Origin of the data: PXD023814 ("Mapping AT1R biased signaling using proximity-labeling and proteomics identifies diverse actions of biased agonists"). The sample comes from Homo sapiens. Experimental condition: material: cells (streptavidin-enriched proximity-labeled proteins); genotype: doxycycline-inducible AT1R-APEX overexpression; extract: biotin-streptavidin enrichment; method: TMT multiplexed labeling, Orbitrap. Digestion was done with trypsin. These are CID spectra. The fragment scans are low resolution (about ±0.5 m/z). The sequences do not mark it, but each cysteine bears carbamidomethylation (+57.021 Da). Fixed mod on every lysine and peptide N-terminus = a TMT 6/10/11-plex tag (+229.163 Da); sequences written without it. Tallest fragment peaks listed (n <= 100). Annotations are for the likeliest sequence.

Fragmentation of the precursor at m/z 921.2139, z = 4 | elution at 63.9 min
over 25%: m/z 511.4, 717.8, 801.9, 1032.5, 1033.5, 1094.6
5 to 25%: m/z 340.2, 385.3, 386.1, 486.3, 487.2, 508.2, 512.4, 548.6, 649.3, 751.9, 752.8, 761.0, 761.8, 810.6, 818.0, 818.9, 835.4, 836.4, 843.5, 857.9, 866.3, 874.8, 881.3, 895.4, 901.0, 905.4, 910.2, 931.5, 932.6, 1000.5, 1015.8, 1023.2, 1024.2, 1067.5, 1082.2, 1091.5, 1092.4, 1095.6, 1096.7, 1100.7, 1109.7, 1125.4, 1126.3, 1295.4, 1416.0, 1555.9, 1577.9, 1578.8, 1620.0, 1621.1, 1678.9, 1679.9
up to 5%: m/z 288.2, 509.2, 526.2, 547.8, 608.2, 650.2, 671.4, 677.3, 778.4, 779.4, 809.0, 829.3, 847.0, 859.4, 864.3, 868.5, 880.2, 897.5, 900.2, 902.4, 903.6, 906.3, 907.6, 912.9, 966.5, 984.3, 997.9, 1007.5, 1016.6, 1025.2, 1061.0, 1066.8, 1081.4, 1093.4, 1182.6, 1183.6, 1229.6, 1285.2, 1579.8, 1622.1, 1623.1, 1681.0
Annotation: 288.2 (y2) | 385.3 (y3) | 486.3 (y4) | 649.3 (y5) | 778.4 (y6) | 835.4 (y7) | 966.5 (y8) | 1067.5 (y9) | 1182.6 (y10) | 818.0 (y14²⁺) | 868.5 (y15²⁺) | 1032.5 (y18²⁺) | 1125.4 (y20²⁺) | 511.4 (b3) | 931.5 (b7) | 1094.6 (b8) | 717.8 (b11²⁺) | 810.6 (b13²⁺) | 1023.2 (y18-H2O²⁺) | 512.4 (b3 13C) | 650.2 (y5 13C) | 836.4 (y7 13C) | 1095.6 (b8 13C)
Candidate: APLPPPEYPNQSVPETTPLNQDTMGEYTPLR (prob. 99%)
Chemical formula: C161[13C]4H254N39[15N]O53S | Theoretical neutral mass: 3680.8235 Da | Intensity explained: 42% | Backbone bonds with an ion: 16 of 30 | Protein match: Dystroglycan 1 (DAG1, Q14118) | Position in protein: 824-854 | Protein's organism: Homo sapiens | Neutral mass: 3680.826 Da | Order taken from the database: A1-L3, P4-E7, P9-Q11, S12-V13, P14-T16, P18-Q21, L30-R31